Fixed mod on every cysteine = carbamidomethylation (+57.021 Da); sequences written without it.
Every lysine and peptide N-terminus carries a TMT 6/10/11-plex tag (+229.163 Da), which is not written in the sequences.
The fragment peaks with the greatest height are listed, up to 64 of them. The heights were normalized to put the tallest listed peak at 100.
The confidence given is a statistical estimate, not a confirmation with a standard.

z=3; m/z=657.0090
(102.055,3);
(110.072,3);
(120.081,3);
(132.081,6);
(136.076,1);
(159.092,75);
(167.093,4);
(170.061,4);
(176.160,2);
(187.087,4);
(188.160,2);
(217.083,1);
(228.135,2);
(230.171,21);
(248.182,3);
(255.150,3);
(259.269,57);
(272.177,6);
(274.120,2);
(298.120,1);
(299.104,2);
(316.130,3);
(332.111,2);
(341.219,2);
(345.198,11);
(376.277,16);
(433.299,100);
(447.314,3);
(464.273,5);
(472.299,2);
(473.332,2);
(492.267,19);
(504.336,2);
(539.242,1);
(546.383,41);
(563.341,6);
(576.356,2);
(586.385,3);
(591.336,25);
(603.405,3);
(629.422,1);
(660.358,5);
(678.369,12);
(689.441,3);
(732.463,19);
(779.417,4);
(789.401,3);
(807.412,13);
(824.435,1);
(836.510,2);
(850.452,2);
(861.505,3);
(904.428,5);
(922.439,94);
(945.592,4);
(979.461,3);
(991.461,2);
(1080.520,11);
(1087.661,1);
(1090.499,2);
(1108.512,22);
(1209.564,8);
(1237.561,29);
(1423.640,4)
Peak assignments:
433.299,y2
922.439,b6
159.092,imm(W)
546.383,y3
1237.561,b8
591.336,b3
1108.512,b7
230.171,intact tag
732.463,y4
492.267,b2
376.277,y1
807.412,b5
678.369,b4
1080.520,a7
345.198,b1
1209.564,a8
563.341,a3
904.428,b6-18
464.273,a2
660.358,b4-18
1423.640,b9
779.417,a5
789.401,b5-18
861.505,y5
316.130,int. WE
120.081,imm(F)
102.055,imm(E)
332.111,int. SED
1090.499,b7-18
217.083,int. SE
298.120,int. WE-18
Rank 1: DFVSEDWEWIGK (firm, 99%)
PTMs: only the fixed ones | Mass error: +0.9 ppm | Explained intensity: 80% | Cleavages seen: 11 of 11 | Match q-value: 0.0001 | Organism: Bacillus subtilis | Observed mass: 1968.005 Da | Order taken from the database: none

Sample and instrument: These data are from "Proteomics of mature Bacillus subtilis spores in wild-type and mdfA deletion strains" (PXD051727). Sample from Bacillus subtilis PY79. Conditions of this sample: strain: PY79; material: mature spores; extract: high pH reversed-phase peptide fraction; fraction: 4. The peptides come from proteins digested with trypsin. The mass spectrometer was Orbitrap Fusion.